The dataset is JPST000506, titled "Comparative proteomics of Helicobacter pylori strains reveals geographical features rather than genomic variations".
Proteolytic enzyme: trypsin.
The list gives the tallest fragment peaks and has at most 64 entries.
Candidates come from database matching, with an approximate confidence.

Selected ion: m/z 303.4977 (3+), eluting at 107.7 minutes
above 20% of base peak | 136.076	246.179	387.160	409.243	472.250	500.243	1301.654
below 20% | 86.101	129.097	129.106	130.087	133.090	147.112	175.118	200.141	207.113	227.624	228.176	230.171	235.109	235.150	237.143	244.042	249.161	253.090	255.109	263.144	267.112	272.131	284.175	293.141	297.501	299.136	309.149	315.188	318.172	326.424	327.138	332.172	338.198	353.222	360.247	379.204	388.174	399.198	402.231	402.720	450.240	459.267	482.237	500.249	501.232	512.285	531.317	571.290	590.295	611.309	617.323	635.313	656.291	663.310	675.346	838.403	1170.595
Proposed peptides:
#1 DRDLYVK, confident, 98%
Elemental formula: C40H65N11O13; Monoisotopic mass: 907.4763 Da; Matched intensity: 50%; Cleavages seen: 5 of 6; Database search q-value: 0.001; Precursor neutral mass: 907.471 Da
Ion assignments:
* 130.087 = y(1)-NH3
* 136.076 = imm. Y
* 147.112 = y(1)
* 246.179 = y(2)
* 255.109 = b(2)-NH3
* 272.131 = b(2)
* 297.501 = precursor-H2O(3+)
* 387.160 = b(3)
* 409.243 = y(3)
* 472.250 = a(4)
* 482.237 = b(4)-H2O
* 500.249 = b(4)
* 635.313 = a(5)
* 663.310 = b(5)